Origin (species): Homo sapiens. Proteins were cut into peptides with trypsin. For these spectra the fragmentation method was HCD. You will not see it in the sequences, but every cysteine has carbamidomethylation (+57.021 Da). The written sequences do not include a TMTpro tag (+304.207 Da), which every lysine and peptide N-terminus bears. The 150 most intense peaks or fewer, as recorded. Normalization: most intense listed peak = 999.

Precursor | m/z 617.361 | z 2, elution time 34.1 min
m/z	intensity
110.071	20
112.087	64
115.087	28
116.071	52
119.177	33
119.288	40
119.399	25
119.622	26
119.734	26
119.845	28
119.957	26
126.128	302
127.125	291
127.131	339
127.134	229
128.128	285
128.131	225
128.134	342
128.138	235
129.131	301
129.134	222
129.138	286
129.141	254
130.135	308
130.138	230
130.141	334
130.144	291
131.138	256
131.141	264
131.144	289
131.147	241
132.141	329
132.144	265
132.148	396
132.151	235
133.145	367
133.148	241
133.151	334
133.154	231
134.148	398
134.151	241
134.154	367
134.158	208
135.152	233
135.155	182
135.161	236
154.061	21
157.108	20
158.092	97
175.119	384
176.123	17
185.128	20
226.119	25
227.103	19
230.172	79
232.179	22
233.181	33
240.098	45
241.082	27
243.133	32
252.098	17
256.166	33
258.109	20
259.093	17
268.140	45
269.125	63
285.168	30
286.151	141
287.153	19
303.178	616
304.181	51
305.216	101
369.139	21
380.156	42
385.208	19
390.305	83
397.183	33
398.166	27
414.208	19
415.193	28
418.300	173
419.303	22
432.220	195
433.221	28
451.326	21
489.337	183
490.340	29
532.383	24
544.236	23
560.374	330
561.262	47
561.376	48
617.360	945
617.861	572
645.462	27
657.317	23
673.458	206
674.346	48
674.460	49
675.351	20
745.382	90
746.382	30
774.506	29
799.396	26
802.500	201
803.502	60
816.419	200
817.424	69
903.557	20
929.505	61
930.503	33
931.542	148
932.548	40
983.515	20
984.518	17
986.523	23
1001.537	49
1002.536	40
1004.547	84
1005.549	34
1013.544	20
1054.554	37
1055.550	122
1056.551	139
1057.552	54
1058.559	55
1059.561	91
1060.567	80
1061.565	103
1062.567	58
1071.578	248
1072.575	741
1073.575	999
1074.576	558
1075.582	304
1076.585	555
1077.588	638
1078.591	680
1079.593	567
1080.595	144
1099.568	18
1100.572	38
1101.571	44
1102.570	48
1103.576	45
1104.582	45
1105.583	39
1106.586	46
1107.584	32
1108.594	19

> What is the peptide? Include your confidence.
LAALEEQR (confidence 0.99)

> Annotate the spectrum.
ion	m/z
immonium R-NH3	112.087
reporter	126.128
reporter	127.125
reporter	127.131
reporter	127.134
reporter	128.128
reporter	128.131
reporter	128.134
reporter	128.138
reporter	129.131
reporter	129.134
reporter	129.138
reporter	129.141
reporter	130.135
reporter	130.138
reporter	130.141
reporter	130.144
reporter	131.138
reporter	131.141
reporter	131.144
reporter	131.147
reporter	132.141
reporter	132.144
reporter	132.148
reporter	132.151
reporter	133.145
reporter	133.148
reporter	133.151
reporter	133.154
reporter	134.148
reporter	134.151
reporter	134.154
reporter	134.158
reporter	135.152
reporter	135.155
reporter	135.161
y1-H2O	157.108
y1-NH3	158.092
y1	175.119
y1 iso1	176.123
internal AAL	256.166
y2-H2O	285.168
y2-NH3	286.151
y2-NH3 iso1	287.153
y2	303.178
y2 iso1	304.181
whole tag	305.216
internal AALE	385.208
a1	390.305
y3-H2O	414.208
y3-NH3	415.193
b1	418.300
b1 iso1	419.303
y3	432.220
y3 iso1	433.221
b2	489.337
b2 iso1	490.340
a3	532.383
y4-NH3	544.236
b3	560.374
y4	561.262
b3 iso1	561.376
parent 2+	617.360
parent 2+ iso1	617.861
a4	645.462
y5-NH3	657.317
b4	673.458
y5	674.346
b4 iso1	674.460
y5 iso1	675.351
y6	745.382
y6 iso1	746.382
a5	774.506
y7-NH3	799.396
b5	802.500
b5 iso1	803.502
y7	816.419
y7 iso1	817.424
b6	931.542
b6 iso1	932.548

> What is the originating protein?
Pescadillo homolog (PES1, O00541), residues 496 to 503.

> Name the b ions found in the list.
b1, b2, b3, b4, b5 and b6.

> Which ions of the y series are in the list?
y1, y2, y3, y4, y5, y6 and y7.